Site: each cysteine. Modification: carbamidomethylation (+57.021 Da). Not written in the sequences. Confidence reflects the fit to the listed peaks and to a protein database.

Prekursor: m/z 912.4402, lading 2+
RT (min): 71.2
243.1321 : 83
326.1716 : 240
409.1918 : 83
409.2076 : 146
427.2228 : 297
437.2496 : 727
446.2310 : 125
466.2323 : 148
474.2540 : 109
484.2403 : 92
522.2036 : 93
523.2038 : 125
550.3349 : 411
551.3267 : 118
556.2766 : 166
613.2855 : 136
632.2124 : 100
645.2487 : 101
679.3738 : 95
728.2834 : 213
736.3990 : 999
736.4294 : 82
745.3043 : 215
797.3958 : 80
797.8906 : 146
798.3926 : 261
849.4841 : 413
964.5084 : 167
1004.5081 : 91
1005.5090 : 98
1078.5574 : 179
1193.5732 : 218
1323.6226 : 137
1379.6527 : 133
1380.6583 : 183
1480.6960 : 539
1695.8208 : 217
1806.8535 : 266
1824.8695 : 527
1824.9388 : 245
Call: ETITGEDNDLGEIYVR (confidence 0.99)
Theoretical neutral mass: 1822.8585 Da | Intensity explained: 63% | Bond coverage: 11 of 15 | Protein match: Dolichyl-diphosphooligosaccharide--protein glycosyltransferase subunit 1 (ost1, Q10176) | Protein positions: 190-205 | Species: Schizosaccharomyces pombe | Stretches of unproven order: E1-T2, G5-E6, Y14-R16
Fragment annotation:
  243.1321 int(EI)
  326.1716 b3-18
  427.2228 b4-18
  437.2496 y3
  474.2540 y8-17^2
  484.2403 b5-18
  550.3349 y4
  613.2855 b6-18
  679.3738 y5
  736.3990 y6
  797.3958 y14^2
  797.8906 y14^2 isotope
  798.3926 y14^2 2nd isotope
  849.4841 y7
  964.5084 y8
  1078.5574 y9
  1193.5732 y10
  1379.6527 y12
  1380.6583 y12 isotope
  1480.6960 y13

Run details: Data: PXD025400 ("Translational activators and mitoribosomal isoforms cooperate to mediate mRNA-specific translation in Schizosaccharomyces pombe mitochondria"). The sample under study is from Schizosaccharomyces pombe 927. Sample conditions: material: mitochondria; extract: anti-cMyc immunoprecipitate. Protease: trypsin. The mass spectrometer was timsTOF Pro.